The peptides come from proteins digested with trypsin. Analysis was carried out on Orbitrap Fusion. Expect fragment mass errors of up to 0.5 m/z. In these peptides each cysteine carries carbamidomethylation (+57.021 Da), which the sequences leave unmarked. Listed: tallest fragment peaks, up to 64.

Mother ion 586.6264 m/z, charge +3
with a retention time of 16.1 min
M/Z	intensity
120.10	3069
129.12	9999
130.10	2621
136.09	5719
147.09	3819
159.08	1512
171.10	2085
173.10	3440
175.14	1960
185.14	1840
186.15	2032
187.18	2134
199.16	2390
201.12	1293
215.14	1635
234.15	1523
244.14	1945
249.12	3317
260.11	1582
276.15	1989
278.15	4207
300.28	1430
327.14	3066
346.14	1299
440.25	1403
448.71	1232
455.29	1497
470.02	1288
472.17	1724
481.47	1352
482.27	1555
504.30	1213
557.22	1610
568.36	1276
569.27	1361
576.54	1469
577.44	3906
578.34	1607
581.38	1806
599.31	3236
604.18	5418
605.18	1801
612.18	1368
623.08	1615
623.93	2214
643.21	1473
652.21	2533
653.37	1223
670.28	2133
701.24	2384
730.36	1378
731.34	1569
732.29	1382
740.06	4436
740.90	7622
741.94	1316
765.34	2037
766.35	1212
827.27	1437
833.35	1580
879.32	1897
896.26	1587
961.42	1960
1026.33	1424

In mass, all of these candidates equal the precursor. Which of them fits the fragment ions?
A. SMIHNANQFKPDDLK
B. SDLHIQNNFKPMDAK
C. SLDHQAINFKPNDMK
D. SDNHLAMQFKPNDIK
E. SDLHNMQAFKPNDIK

The answer is C.

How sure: 99%
Interpreted peaks: 147.09 y1, 278.15 y2, 604.18 y5, 201.12 b2, 652.21 b6, 327.14 b6^2+, 765.34 b7, 740.90 b13^2+, 129.12 y1-H2O, 260.11 y2-H2O, 173.10 a2, 440.25 y7^2+ or b8^2+, 879.32 y7 or b8, 120.10 F immonium, 605.18 y5 iso1, 766.35 b7 iso1